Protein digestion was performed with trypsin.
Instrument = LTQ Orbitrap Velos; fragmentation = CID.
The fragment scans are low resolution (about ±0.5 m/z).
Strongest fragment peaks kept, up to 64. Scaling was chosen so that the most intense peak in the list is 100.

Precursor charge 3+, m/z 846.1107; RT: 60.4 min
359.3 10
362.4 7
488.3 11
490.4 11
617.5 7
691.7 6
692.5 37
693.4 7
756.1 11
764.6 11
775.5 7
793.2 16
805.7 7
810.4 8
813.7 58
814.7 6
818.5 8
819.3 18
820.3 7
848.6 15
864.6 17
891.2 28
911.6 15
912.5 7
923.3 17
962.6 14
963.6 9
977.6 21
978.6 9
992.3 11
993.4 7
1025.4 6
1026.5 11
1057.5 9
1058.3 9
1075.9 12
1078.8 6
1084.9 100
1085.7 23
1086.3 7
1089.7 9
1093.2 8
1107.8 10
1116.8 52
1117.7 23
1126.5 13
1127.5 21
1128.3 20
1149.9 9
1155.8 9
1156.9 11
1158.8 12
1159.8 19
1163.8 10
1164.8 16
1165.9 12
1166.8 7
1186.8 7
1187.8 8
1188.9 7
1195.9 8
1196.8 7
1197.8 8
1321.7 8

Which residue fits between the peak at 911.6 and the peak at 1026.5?
The observed gap, 114.9, agrees with the residue mass of aspartate (D), 115.0.

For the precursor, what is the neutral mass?
Neutral mass: 2535.310 Da; formula: (m/z − 1.00728) × 3.

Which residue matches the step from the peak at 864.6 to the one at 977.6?
The peaks are 113.0 apart, matching leucine or isoleucine (L/I) with residue mass 113.1.

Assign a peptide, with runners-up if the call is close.
#1 (itraq8)-GQSDTAITK(itraq8)DM(ox)FEEALR	0.99

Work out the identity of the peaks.
ion	m/z
y3	359.3
b1	362.4
y4	488.3
b2	490.4
y5	617.5
b4	692.5
b4 13C	693.4
b9++	756.1
y6	764.6
b5-H2O	775.5
b10++	813.7
b6	864.6
y7	911.6
y7 13C	912.5
y13++	923.3
b7	977.6
b7 13C	978.6
b13++	1025.4
y8	1026.5
b8	1078.8
b14++	1089.7

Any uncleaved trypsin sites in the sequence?
The sequence shows 1: after K9.

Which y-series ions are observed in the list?
y3, y4, y5, y6, y7, y8 and y13.

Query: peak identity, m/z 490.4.
m/z 490.4 is due to b2, that is, the first 2 residues (GQ), charge 1+.